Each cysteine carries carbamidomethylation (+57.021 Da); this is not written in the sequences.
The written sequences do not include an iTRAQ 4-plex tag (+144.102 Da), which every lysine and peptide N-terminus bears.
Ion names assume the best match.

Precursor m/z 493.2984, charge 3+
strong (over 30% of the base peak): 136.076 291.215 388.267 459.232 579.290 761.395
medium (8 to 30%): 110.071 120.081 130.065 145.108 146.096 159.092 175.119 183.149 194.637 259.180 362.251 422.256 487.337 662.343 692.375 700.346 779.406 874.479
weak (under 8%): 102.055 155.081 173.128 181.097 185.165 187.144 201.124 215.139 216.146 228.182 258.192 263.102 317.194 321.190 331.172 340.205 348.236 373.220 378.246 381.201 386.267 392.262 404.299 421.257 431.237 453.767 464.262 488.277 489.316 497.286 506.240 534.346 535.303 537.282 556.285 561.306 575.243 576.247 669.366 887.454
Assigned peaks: 291.215 y1, 388.267 y2, 194.637 y2(2+), 487.337 y3, 216.146 b1, 317.194 b2, 464.262 b3, 579.290 b4, 692.375 b5, 779.406 b6, 761.395 b6-H2O, 874.479 b7-H2O, 173.128 int. IS-CO, 201.124 int. IS, 263.102 int. FD, 120.081 F immonium, 145.108 intact tag
ID: ATFDISLVVPK 99%
Theoretical neutral mass: 1476.8796 Da
Precursor error: -4.2 ppm
Protein: Puromycin-sensitive aminopeptidase (Npepps, Q11011)

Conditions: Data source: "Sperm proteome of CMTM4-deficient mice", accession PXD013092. The analysed material came from Mus musculus. Recorded for this sample: material: sperm; itraq mix: Cmtm4 knockout and wild type. Protein cleavage by trypsin. Measurements were performed with Q Exactive as the instrument.